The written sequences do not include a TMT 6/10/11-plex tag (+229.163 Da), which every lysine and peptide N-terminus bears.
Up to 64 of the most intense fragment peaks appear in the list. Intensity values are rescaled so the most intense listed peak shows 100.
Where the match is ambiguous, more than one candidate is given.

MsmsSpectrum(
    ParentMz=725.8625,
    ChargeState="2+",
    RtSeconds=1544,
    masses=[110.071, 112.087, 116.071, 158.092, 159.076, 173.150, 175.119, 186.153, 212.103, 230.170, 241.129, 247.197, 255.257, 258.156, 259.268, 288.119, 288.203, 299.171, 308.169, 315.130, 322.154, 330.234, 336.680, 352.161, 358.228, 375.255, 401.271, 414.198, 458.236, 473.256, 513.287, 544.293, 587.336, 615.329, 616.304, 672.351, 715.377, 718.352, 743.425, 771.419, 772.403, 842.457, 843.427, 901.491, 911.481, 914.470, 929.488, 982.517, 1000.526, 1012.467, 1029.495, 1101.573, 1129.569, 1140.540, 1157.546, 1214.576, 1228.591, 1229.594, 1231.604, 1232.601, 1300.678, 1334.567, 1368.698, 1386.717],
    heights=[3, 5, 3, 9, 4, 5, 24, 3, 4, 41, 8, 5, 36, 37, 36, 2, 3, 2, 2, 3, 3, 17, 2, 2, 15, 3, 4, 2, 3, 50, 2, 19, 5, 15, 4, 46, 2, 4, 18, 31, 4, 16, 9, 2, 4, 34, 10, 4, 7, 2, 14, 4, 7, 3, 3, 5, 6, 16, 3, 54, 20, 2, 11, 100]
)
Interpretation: QDAAGVASAEM[Oxidation]R (0.99)
PTMs: oxidation on M11; Chemical formula: C55[13C]4H100N17[15N]O22S; Calculated monoisotopic mass: 1449.7085 Da; Error: +1.4 ppm; Share of listed intensity explained: 56%; Bonds covered: 11 of 11
Fragment annotation: 175.119 is y1, 322.154 is y2, 358.228 is b1, 473.256 is b2, 544.293 is b3, 615.329 is b4, 672.351 is b5, 771.419 is b6, 842.457 is b7, 929.488 is b8, 1000.526 is b9, 1129.569 is b10, 158.092 is y1-NH3, 258.156 is y2-CH4SO, 458.236 is y4-CH4SO, 616.304 is y6-CH4SO, 715.377 is y7-CH4SO, 843.427 is y9-CH4SO, 914.470 is y10-CH4SO, 1029.495 is y11-CH4SO, 911.481 is b8-H2O, 982.517 is b9-H2O, 330.234 is a1, 587.336 is a4, 743.425 is a6, 901.491 is a8, 1101.573 is a10, 288.119 is int. SAE, 299.171 is int. AAGV, 315.130 is int. DAAG, 112.087 is Imm-R-NH3, 230.170 is whole tag

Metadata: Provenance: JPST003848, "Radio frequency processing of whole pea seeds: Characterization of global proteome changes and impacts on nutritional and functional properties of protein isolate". Source species: Lathyrus oleraceus subsp. oleraceus. Sample details: material: seed protein isolate. Peptides were produced with trypsin as the protease. Analysis was carried out on Q Exactive.